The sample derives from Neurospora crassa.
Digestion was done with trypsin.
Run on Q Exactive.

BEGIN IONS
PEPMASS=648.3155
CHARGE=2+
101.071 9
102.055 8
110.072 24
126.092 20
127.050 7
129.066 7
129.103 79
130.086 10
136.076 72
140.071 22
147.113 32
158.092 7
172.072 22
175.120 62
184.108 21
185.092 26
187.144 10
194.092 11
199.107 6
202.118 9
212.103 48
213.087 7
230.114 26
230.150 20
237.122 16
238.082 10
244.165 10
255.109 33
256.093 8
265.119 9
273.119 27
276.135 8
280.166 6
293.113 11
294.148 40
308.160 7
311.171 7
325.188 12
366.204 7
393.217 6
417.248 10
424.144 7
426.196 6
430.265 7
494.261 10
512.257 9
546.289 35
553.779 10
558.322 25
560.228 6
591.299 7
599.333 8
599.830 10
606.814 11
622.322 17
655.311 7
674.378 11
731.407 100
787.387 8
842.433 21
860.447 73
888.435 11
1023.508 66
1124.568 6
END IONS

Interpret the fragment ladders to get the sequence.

Since the precursor at m/z 648.3155 has charge 2+, its neutral mass is 1294.616 Da.

y series, reading in from the C-terminus, initial value water plus a proton (19.018):
y1 175.120: +156.102 = R
y3 417.248: +242.128 = possibly E + L/I, or K + N (order not shown)
y4 546.289: +129.041 = E
y5 674.378: +128.089 = K
y6 731.407: +57.029 = G
y7 860.447: +129.040 = E
y8 1023.508: +163.061 = Y
y9 1124.568: +101.060 = T
Last y ion to MH+: 171.06 = possibly G + N (order not shown)

b ions, from the N-terminus, starting at a proton (1.007):
b2 172.072: +171.065 = possibly G + N (order not shown)
b3 273.119: +101.047 = T

Partial sequence: <gap 171.065>TYEGKE<gap 242.128>R.

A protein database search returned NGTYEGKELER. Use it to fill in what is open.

NG weighs 171.064, for the gap of 171.065.
LE weighs 242.127, for the gap of 242.128.
Peptide mass: 1294.615 Da (calculated).

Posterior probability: 99%
Ion assignments:
mz,ion
102.055,E immonium
136.076,Y immonium
158.092,y1-NH3
172.072,b2
175.120,y1
237.122,internal TY-CO
255.109,b3-H2O
256.093,b3-NH3
265.119,internal TY
273.119,b3
293.113,internal YE
366.204,y6++
417.248,y3
512.257,y8++
546.289,y4
553.779,y9-H2O++
591.299,y10++
674.378,y5
731.407,y6
842.433,y7-H2O
860.447,y7
1023.508,y8
1124.568,y9